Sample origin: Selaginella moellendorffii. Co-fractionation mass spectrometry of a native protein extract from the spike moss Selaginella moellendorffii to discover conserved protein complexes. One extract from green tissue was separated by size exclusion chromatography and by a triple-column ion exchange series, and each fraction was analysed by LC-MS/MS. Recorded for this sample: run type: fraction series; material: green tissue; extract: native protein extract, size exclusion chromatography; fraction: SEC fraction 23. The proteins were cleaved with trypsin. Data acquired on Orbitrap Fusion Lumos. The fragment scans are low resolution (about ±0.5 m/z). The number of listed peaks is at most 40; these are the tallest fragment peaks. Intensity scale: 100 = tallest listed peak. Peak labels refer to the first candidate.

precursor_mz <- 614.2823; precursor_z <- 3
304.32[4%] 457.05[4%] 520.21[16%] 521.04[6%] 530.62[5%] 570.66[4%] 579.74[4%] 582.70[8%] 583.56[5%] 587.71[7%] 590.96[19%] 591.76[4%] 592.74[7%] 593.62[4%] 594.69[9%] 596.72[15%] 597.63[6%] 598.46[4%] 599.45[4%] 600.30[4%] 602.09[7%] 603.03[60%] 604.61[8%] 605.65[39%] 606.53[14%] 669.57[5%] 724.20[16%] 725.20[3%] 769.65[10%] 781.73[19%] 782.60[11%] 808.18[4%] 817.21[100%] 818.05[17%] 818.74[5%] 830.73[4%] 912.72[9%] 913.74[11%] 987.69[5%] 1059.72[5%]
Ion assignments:
* 304.32 = y2
* 590.96 = y16+++
* 594.69 = y10++
* 724.20 = y13++
* 769.65 = b15++
* 781.73 = y14++
* 817.21 = y15++
Rank 1: AHAN[Deamidated]GSDKGPEETLEER
Estimated confidence: uncertain